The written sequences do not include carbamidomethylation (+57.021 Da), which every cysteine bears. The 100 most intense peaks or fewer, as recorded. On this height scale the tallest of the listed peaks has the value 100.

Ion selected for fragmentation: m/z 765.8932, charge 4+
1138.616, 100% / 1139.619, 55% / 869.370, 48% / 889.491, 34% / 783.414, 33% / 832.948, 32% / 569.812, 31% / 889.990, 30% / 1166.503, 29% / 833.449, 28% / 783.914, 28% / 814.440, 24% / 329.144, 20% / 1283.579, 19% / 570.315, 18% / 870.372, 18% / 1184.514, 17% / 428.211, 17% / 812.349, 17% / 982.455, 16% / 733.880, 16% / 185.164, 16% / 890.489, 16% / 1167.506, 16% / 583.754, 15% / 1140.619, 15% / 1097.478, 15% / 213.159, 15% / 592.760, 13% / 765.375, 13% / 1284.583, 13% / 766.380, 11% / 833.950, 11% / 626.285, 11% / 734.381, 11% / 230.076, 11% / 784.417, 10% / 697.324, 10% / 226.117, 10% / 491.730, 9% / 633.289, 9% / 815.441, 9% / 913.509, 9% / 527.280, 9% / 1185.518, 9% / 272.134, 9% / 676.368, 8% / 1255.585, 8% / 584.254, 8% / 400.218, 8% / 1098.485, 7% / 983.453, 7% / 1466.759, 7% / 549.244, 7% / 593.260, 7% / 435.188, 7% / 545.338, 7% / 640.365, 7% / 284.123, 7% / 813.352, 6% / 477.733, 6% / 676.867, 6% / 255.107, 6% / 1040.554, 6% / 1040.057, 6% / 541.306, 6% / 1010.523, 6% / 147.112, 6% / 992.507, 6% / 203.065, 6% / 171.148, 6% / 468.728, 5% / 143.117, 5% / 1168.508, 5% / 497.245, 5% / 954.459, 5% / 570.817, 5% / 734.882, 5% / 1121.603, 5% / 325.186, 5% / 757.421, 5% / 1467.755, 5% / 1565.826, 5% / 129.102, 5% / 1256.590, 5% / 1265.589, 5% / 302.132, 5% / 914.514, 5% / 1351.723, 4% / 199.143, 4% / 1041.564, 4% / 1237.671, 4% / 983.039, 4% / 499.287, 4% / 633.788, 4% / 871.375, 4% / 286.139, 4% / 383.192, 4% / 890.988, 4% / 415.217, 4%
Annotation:
y1	147.11
y4	545.34
y6	757.42
y7	814.44
y8	913.51
y10	1138.62
y10^2	569.81
y12	1351.72
y12^2	676.37
y13	1466.76
y13^2	733.88
y14	1565.83
y14^2	783.41
y15^2	832.95
y16^2	889.49
y19^2	1040.06
b2	272.13
b4	497.25
b5	626.29
b6	697.32
b7	812.35
b8	869.37
b8^2	435.19
b9	982.46
b9^2	491.73
b10	1097.48
b10^2	549.24
b11	1184.51
b11^2	592.76
b12	1283.58
y1-18	129.10
b2-17	255.11
b11-18	1166.50
b11-18^2	583.75
b12-18^2	633.29
a9	954.46
a12	1255.59
int(VV-28)	171.15
int(VI-28)	185.16
int(VV)	199.14
int(DS)	203.07
int(VI)	213.16
int(PQ)	226.12
int(DN)	230.08
int(DSV-18)	284.12
int(DGI)	286.14
int(DSV)	302.13
int(VPQ)	325.19
int(QEA)	329.14
int(IDSV)	415.22
int(VVDN)	428.21
y10^2+i	570.32
y10^2+2i	570.82
b11-18^2+i	584.25
b11^2+i	593.26
b12-18^2+i	633.79
y12^2+i	676.87
y13^2+i	734.38
y13^2+2i	734.88
y14^2+i	783.91
y14^2+2i	784.42
b7+i	813.35
y7+i	815.44
y15^2+i	833.45
y15^2+2i	833.95
b8+i	870.37
b8+2i	871.38
y16^2+i	889.99
y16^2+2i	890.49
y16^2+3i	890.99
y8+i	914.51
b9+i	983.45
y19^2+i	1040.55
b10+i	1098.49
y10+i	1139.62
y10+2i	1140.62
b11-18+i	1167.51
b11-18+2i	1168.51
b11+i	1185.52
a12+i	1256.59
b12+i	1284.58
y13+i	1467.76
Plausible peptides:
1. DRPQEADGIDSVIVVDNVPQVGPDRLEK | 99%
Modifications: none | Calculated monoisotopic mass: 3059.5524 Da | Error: -2.8 ppm | Share of listed intensity explained: 91% | Backbone bonds with an ion: 20 of 27 | Protein: Eukaryotic translation initiation factor 3 subunit B (EIF3B, P55884) | Residues: 175-202 | Organism: Homo sapiens | Order not fixed by the main ion series: D1-R2, P3-Q4, N17-V18, P19-Q20, P23-D24, R25-E27

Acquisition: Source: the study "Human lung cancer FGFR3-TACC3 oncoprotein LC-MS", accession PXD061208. Sample species: Homo sapiens. The study looks for interaction partners that may mediate oncogenesis driven by the FGFR3-TACC3 fusion in lung cancer. FLAG immunoprecipitates from A549 cells expressing FGFR3 or one of two FGFR3-TACC3 fusion variants (FTS, FTL) were analysed by label-free quantitative proteomics. Recorded for this sample: strain: A549; material: cell lysate immunoprecipitate; genotype: FGFR3 overexpression; extract: anti-FLAG immunoprecipitation. Cleaved with trypsin. Mass spectrometer: Orbitrap Exploris 480. Fragmentation method: HCD.